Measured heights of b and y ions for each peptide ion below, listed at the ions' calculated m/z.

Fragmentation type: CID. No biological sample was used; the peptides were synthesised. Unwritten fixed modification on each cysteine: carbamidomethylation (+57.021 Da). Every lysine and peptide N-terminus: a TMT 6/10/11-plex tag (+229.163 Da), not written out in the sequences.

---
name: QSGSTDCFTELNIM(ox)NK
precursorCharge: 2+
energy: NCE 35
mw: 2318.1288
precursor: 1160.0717
m_z: [358.229,376.276,445.261,490.319,502.282,589.314,637.354,690.362,750.438,805.389,864.481,865.918,937.945,965.420,977.565,1106.608,1112.488,1207.655,1213.536,1342.578,1354.724,1455.662,1514.754,1569.705,1629.781,1682.789,1730.829,1817.861,1829.825,1874.883,1943.868,1961.915]
abundance: [0.070,0.080,0.060,0.120,0.040,0.070,0.080,0.070,0.050,1.000,0.140,0.050,0.030,0.100,0.160,0.170,0.120,0.090,0.120,0.350,0.060,0.260,0.390,0.210,0.050,0.250,0.020,0.020,0.040,0.030,0.040,0.080]
ann: ["b1","y1","b2","y2","b3","b4","y3","b5","y4","b6","y5","y12²⁺","y14²⁺","b7","y6","y7","b8","y8","b9","b10","y9","b11","y10","b12","y11","b13","y12","y13","b14","y14","b15","y15"]

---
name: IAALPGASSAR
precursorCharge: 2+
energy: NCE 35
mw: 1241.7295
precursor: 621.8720
m_z: [175.119,246.156,333.188,343.254,414.291,415.230,420.220,485.328,491.257,548.279,598.413,645.331,695.465,752.487,758.416,823.524,829.453,900.490,910.556,997.588,1068.625]
abundance: [0.010,0.010,0.010,0.340,0.250,0.060,0.020,0.530,0.020,0.040,1.000,0.750,0.010,0.070,0.240,0.080,0.330,0.880,0.060,0.040,0.070]
ann: ["y1","y2","y3","b1","b2","y9²⁺","y4","b3","y5","y6","b4","y7","b5","b6","y8","b7","y9","y10","b8","b9","b10"]

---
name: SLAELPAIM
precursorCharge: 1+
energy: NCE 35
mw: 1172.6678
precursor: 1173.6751
m_z: [430.286,431.232,501.323,630.366,743.450,744.396,840.503,911.540,1024.624]
abundance: [0.060,0.010,0.120,0.640,1.000,0.030,0.050,0.270,0.540]
ann: ["b2","y4","b3","b4","b5","y7","b6","b7","b8"]

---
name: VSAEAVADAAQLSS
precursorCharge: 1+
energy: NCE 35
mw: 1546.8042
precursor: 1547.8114
m_z: [487.308,616.350,687.387,786.456,857.493,972.520,1043.557,1114.594,1242.653,1355.737,1442.769]
abundance: [0.040,0.290,0.380,0.470,0.270,1.000,0.490,0.510,0.710,0.550,0.280]
ann: ["b3","b4","b5","b6","b7","b8","b9","b10","b11","b12","b13"]

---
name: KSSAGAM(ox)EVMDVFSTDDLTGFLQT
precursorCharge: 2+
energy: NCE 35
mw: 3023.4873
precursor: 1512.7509
m_z: [565.298,587.428,666.346,674.460,761.492,779.430,832.529,840.939,889.551,914.473,957.989,960.588,1008.513,1009.484,1066.026,1107.623,1110.531,1123.540,1180.082,1197.563,1230.606,1236.666,1259.116,1332.651,1335.734,1344.632,1389.193,1443.700,1453.222,1466.775,1581.802,1680.870,1689.768,1827.938,1914.971]
abundance: [0.022,0.196,0.043,0.087,0.130,0.087,0.174,0.261,0.109,0.217,0.043,0.174,0.065,0.043,0.522,0.065,0.022,0.630,0.130,0.087,0.304,0.217,0.109,0.848,0.326,0.174,0.761,0.130,1.000,0.239,0.696,0.304,0.022,0.326,0.065]
ann: ["y5","b1","y6","b2","b3","y7","b4","b12²⁺","b5","b13²⁺","b14²⁺","b6","b15²⁺","y9","b16²⁺","b7","y10","b17²⁺","b18²⁺","y11","b19²⁺","b8","b20²⁺","b21²⁺","b9","y12","b22²⁺","y13","b23²⁺","b10","b11","b12","y15","b13","b14"]

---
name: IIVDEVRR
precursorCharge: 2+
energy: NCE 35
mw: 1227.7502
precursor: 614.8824
m_z: [175.119,343.254,387.217,430.288,443.759,456.338,527.827,555.407,559.331,670.434,674.358,773.426,799.476,886.510,898.545,1054.646]
abundance: [0.140,0.180,0.010,0.190,0.020,0.090,0.270,0.110,0.620,1.000,0.080,0.050,0.350,0.100,0.110,0.950]
ann: ["y1","b1","y6²⁺","y3","y7²⁺","b2","b7²⁺","b3","y4","b4","y5","y6","b5","y7","b6","b7"]